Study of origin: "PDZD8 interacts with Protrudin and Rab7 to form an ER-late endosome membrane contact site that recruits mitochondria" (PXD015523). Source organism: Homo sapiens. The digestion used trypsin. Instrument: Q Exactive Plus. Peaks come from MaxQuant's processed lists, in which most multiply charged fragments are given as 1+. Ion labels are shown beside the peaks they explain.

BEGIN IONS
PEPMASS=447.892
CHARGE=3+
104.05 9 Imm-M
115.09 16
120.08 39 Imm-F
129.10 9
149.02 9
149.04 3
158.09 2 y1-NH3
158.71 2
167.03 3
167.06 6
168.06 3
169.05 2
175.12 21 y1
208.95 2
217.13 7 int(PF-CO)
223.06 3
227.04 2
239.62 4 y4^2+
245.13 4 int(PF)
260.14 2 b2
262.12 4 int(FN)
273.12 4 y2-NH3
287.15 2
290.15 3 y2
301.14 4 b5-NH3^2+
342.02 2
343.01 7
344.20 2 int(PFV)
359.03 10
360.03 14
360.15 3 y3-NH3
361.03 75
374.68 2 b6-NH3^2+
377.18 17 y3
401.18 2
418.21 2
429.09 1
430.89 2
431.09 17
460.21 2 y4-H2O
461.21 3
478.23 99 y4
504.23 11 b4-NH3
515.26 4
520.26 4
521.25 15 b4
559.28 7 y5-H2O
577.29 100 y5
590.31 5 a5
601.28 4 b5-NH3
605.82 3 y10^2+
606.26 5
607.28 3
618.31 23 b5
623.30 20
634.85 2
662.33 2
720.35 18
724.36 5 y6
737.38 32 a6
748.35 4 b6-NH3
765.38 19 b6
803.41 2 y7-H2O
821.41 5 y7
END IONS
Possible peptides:
  MKFNPFVTSDR 99%
Modifications: none
Chemical formula: C60H92N16O17S
Bonds covered: 9 of 10
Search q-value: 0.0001
Residues the ladder does not order: F3-N4